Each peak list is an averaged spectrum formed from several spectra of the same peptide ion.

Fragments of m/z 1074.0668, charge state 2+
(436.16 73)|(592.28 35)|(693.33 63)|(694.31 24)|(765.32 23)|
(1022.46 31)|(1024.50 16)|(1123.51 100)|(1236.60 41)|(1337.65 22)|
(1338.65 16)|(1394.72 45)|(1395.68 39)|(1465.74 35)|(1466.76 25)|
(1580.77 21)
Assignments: 436.16 = y4, 592.28 = y6 +GV, 693.33 = y7 +T, 1022.46 = y10 +ITD, 1123.51 = y11 +T, 1236.60 = y12 +I, 1337.65 = y13 +T, 1394.72 = y14 +G, 1465.74 = y15 +A, 1580.77 = y16 +D, 1024.50 = b10, 694.31 = y7 isotope, 1338.65 = y13 isotope, 1395.68 = y14 isotope, 1466.76 = y15 isotope
Match: IKPDLDAGTITITDTGVGMTK 0.99
Modifications: none
Theoretical neutral mass: 2146.1191 Da
Matched intensity: 96%
Residues the ladder does not order: I1-L5, I12-D14, G16-V17, G18-K21

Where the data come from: The sample material stems from Zea mays. Frag. method: HCD. MS2 resolution: low (0.5 m/z tolerance).